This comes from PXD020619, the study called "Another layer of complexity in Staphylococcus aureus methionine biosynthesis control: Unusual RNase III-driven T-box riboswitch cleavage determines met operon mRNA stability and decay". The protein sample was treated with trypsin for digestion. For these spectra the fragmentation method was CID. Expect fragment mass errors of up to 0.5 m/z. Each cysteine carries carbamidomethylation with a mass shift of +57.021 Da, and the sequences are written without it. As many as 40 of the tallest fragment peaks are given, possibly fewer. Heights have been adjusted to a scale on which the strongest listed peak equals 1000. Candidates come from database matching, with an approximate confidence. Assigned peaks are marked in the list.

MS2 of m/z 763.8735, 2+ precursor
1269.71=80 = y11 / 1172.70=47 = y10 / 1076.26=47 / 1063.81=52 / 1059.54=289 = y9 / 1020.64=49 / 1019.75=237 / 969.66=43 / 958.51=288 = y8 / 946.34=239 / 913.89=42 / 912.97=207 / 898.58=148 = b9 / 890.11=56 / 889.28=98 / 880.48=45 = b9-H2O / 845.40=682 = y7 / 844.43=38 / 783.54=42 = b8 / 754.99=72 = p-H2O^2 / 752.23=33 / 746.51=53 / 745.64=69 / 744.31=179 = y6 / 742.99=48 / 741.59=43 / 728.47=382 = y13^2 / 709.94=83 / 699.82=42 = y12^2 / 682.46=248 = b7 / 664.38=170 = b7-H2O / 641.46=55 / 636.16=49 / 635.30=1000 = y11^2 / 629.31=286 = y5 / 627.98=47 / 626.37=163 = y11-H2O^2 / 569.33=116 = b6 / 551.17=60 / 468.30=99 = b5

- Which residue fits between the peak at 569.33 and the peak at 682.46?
  They sit 113.13 apart, and that matches leucine or isoleucine (L/I) (residue mass 113.08).

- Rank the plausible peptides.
  1. AGEPLTITDPDMTR(+10) (prob. 0.99)

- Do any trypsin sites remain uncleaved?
  Zero.

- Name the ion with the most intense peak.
  m/z 635.30 represents y11^2, namely the last 11 residues (PLTITDPDMTR), charge 2+.